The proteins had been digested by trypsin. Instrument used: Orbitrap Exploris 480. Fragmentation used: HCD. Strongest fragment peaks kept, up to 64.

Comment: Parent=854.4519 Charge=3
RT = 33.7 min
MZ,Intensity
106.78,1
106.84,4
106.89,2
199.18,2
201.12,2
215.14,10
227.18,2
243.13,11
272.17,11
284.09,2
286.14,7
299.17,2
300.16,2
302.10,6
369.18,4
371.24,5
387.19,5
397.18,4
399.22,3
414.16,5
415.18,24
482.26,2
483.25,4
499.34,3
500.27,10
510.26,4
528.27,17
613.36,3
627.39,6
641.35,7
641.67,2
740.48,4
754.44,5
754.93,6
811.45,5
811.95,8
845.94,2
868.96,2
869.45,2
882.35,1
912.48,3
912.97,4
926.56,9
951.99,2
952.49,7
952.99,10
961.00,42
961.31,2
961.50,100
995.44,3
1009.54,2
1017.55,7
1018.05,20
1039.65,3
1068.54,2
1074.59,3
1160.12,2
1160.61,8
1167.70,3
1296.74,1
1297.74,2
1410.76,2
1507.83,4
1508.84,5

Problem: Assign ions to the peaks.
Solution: 272.17 is y2 +PR, 371.24 is y3 +V, 499.34 is y4 +K, 627.39 is y5 +Q, 740.48 is y6 +I, 926.56 is y7 +W, 1039.65 is y8 +I, 1167.70 is y9 +Q, 1296.74 is y10 +E, 1507.83 is y12 +PN, 754.44 is y12^2, 811.45 is y13^2 +N, 868.96 is y14^2 +D, 912.48 is y15^2 +S, 961.00 is y16^2 +P, 1017.55 is y17^2 +I, 1160.12 is y20^2 +GDI, 243.13 is b2 +IE, 300.16 is b3 +G, 415.18 is b4 +D, 528.27 is b5 +I, 641.35 is b6 +I, 951.99 is y16-H2O^2, 952.49 is y16-NH3^2, 397.18 is b4-H2O, 510.26 is b5-H2O, 215.14 is a2, 387.19 is a4, 500.27 is a5, 613.36 is a6, 199.18 is int. II-CO, 227.18 is int. II, 284.09 is int. EGD-H2O, 286.14 is int. GDI, 302.10 is int. EGD, 399.22 is int. GDII, 414.16 is int. PSDN, 811.95 is y13^2+i, 869.45 is y14^2+i, 912.97 is y15^2+i, 952.99 is y16-NH3^2+i, 1297.74 is y10+i, 1508.84 is y12+i

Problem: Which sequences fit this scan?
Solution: IEGDIIPSDNPNEQIWIQKVPR
Match confidence: 0.99
Runners-up: none